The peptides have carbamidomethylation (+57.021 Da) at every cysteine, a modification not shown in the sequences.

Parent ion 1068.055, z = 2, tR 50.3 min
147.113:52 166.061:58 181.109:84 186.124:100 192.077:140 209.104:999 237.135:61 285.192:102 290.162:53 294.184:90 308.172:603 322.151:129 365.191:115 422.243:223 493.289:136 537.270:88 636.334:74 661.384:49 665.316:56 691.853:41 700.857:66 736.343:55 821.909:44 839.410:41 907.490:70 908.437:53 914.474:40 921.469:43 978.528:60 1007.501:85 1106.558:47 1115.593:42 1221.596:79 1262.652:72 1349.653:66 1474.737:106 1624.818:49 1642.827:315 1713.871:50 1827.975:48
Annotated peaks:
209.104	b2
308.172	b3
1642.827	y16
422.243	y4
493.289	b5
365.191	b4
1474.737	y14
285.192	int. VGK
186.124	int. GK
294.184	y2
537.270	y5
181.109	a2
636.334	y6
1262.652	y12
907.490	y9
700.857	b14 2+
237.135	int. HV
978.528	y10
290.162	b3-H2O
147.113	y1
1713.871	b17
661.384	b7
1624.818	y16-H2O
821.909	y16 2+
921.469	b19 2+
1115.593	y11
691.853	b14-H2O 2+
914.474	y18 2+
Best hit: AHVGKPAPDFHATAVVDGAFK
Estimated confidence: 0.99
PTMs: none
Theoretical neutral mass: 2134.0960 Da
Backbone bonds with an ion: 15 of 20
Stretches of unproven order: A1-H2, P6-A7, P8-D9, T13-A14, G18-A19

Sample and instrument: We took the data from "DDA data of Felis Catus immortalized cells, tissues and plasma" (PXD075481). The sample was obtained from Felis catus. The sample: material: brain tissue; health: healthy. Enzyme used for proteolysis: trypsin. The instrument in this experiment was Q Exactive HF; ions were fragmented by HCD.